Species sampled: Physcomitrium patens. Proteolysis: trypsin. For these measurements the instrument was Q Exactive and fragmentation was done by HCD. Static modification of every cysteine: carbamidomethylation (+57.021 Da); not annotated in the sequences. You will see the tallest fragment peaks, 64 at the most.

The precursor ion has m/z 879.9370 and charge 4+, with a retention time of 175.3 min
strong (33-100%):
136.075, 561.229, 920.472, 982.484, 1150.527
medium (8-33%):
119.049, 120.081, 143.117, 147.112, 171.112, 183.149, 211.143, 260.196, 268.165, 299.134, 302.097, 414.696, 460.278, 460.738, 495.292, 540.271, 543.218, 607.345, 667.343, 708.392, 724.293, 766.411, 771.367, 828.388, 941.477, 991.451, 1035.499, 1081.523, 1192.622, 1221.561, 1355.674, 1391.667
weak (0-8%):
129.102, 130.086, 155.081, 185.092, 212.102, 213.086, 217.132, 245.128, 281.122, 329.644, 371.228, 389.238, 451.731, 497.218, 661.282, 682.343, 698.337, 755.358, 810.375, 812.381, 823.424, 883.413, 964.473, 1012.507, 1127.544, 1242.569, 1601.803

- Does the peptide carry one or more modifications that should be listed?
  The answer is no.

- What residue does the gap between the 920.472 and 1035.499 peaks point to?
  The residue mass of aspartate (D) is 115.027, which matches the gap of 115.027.

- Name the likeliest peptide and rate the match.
  1) VAGGPLGDVTDPIYPGGSFDPLGLADDPDTFAELK (99%)

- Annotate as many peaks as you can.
  y1 (147.112) | y2 (260.196) | y3 (389.238) | y4 (460.278) | y5 (607.345) | y6 (708.392) | y7 (823.424) | y8 (920.472) | y8 2+ (460.738) | y9 (1035.499) | y10 (1150.527) | y11 (1221.561) | y13 (1391.667) | y15 (1601.803) | y21 2+ (1081.523) | b2 (171.112) | b6 (495.292) | b8 (667.343) | b9 (766.411) | b11 (982.484) | b13 (1192.622) | b14 (1355.674) | y1-H2O (129.102) | y1-NH3 (130.086) | y3-H2O (371.228) | y8-H2O 2+ (451.731) | b11-H2O (964.473) | a2 (143.117) | internal GP (155.081) | internal PL-CO (183.149) | internal DP-CO (185.092) | internal PL (211.143) | internal GGP (212.102) | internal DP (213.086) | internal GPL (268.165) | internal PGGS (299.134) | internal ADD (302.097) | internal PGGSFD (561.229) | internal PDTFAE (661.282) | immonium F (120.081) | immonium Y (136.075)

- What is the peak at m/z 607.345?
  m/z 607.345 is assigned as y5, that is, the last 5 residues (FAELK), charge 1+.